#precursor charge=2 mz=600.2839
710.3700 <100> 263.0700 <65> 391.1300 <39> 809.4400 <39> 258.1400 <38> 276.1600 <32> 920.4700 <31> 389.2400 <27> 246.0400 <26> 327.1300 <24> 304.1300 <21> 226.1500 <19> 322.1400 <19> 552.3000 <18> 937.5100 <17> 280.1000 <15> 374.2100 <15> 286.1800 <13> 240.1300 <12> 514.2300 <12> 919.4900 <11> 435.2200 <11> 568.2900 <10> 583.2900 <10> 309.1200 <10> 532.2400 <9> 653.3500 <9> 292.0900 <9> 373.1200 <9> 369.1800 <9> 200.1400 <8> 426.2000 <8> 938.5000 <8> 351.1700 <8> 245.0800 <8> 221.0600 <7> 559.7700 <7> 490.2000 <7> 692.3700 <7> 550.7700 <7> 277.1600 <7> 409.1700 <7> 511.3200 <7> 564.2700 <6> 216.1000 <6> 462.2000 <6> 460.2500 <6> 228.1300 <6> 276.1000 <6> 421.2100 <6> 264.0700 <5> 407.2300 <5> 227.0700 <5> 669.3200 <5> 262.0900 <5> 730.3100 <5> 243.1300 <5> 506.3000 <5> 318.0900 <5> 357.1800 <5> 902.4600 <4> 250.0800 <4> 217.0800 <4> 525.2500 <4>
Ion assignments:
258.1400,y2-H2O
263.0700,b2
276.1000,int M[Oxidation]Q
276.1600,y2
304.1300,int GTY-H2O
322.1400,int GTY
327.1300,b3-CH4SO
373.1200,b3-H2O
389.2400,y3
391.1300,b3
421.2100,int VGTY
426.2000,b4-CH4SO
460.2500,y8-H2O^2
462.2000,a4
490.2000,b4
552.3000,y4
568.2900,p-CH4SO^2
653.3500,y5
692.3700,y6-H2O
710.3700,y6
809.4400,y7
919.4900,y8-H2O
920.4700,y8-NH3
937.5100,y8
Peptide candidates:
  DM[Oxidation]QVGTYIEK (prob. 0.99)
Mods: oxidation on M2
Molecular formula: C51H82N12O19S
Calculated monoisotopic mass: 1198.5540 Da
Precursor mass error: -0.6 ppm
Matched intensity: 63%
Bonds covered: 7 of 9
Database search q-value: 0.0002
Species: Rattus norvegicus
Order not shown by the fragments: D1-M2, E9-K10

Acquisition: Sample species: Rattus norvegicus. Proteolysis was carried out with trypsin. The peptides were measured on Q Exactive HF-X.